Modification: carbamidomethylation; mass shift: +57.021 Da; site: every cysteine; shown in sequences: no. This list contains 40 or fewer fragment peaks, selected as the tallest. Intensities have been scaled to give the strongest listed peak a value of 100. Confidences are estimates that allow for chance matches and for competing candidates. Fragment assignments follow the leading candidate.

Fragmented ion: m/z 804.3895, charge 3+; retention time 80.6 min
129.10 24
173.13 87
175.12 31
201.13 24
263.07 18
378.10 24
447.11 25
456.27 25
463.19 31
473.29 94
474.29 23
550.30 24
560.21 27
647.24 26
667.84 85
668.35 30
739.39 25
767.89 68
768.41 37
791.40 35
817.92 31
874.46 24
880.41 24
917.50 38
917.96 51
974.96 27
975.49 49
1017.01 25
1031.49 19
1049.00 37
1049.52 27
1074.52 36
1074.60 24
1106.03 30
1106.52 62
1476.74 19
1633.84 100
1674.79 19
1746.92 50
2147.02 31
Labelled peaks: 1633.84: y14, 473.29: y4, 173.13: a2, 667.84: y11++, 767.89: y13++, 1746.92: y15, 917.50: y16++, 175.12: y1, 463.19: b4, 1106.03: y19++, 560.21: b5-H2O, 647.24: b6-H2O, 378.10: DM[Oxidation]D internal, 880.41: y7
Rank 1: SLDM[Oxidation]DSIVAEVRAQYEDIANR 90%
PTMs: oxidation on M4
Chemical formula: C100H163N29O38S
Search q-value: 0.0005
Measured neutral mass: 2410.147 Da
Order not fixed by the main ion series: S1-L2, D3-M4, A9-E10, V11-Q14, Y15-D17, I18-N20

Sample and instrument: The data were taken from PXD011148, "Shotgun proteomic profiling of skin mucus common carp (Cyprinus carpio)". The sample was taken from Cyprinus carpio. Conditions of this sample: material: skin mucus; treatment: Ichthyophthirius multifiliis exposure by cohabitation; time: 1 day post-exposure; group: exposed 1 day. The digest was prepared with trypsin. Note that the instrument was TripleTOF 5600.